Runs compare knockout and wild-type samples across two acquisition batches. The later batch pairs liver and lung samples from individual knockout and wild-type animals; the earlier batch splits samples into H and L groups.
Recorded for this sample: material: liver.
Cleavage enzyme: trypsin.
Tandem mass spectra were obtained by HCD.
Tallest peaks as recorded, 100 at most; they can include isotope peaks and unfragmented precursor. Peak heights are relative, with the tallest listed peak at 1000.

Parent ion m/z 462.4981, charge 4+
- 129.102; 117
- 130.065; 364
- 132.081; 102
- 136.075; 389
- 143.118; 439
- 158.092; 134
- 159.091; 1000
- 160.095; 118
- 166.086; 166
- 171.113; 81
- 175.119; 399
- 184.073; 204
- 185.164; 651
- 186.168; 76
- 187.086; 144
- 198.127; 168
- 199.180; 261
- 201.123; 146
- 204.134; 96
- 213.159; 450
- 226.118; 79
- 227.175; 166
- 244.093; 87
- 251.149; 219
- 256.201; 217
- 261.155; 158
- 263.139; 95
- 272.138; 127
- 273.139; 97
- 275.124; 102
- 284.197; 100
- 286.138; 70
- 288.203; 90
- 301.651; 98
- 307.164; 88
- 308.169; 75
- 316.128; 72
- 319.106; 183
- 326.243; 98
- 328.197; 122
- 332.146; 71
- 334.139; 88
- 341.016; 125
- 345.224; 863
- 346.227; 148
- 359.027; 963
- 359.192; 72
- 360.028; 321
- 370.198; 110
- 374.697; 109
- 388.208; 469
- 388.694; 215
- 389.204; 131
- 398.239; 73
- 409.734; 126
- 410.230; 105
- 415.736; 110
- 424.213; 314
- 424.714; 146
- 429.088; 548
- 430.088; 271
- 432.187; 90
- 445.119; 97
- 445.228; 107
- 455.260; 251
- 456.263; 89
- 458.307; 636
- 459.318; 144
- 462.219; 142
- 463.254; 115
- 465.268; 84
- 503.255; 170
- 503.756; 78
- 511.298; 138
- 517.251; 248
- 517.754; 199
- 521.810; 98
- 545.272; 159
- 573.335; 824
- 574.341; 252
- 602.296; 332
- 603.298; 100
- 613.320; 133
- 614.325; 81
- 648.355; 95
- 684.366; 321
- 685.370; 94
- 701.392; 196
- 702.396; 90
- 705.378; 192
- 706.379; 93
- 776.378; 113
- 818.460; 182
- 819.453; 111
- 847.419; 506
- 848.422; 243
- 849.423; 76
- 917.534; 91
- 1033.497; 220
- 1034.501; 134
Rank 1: IHHPQYAWLQDLGLR, secure, 99%
Modified residues: none | Molecular formula: C86H127N25O21 | Calculated mass: 1845.9638 Da | Precursor mass error: -0.3 ppm | Matched intensity: 49% | Cleavages seen: 12 of 14 | Specificity: one end was not made by the enzyme
Assigned peaks: imm(W) at 159.091; y3+ at 345.224; y5+ at 573.335; y4+ at 458.307; b7+ at 847.419; b3+ at 388.208; int LG-CO at 143.118; y1+ at 175.119; imm(Y) at 136.075; y6-NH3+ at 684.366; b7++ at 424.213; y5+ 13C at 574.341; b8++ at 517.251; b7+ 13C at 848.422; b8+ at 1033.497; b2+ at 251.149; b6++ at 388.694; b8++ 13C at 517.754; y6+ at 701.392; y3+ 13C at 346.227; b7++ 13C at 424.714; y1-NH3+ at 158.092; b8+ 13C at 1034.501; b5+ at 613.320; y3-NH3+ at 328.197; imm(W) 13C at 160.095; b6+ at 776.378; b3-H2O+ at 370.198; int HH at 275.124; int LGL at 284.197; y6-NH3+ 13C at 685.370; y2+ at 288.203; y6+ 13C at 702.396; b5++ at 307.164; int QD at 244.093; b5+ 13C at 614.325; int LG at 171.113; int PQ at 226.118; b7+ 13C2 at 849.423; int DLG at 286.138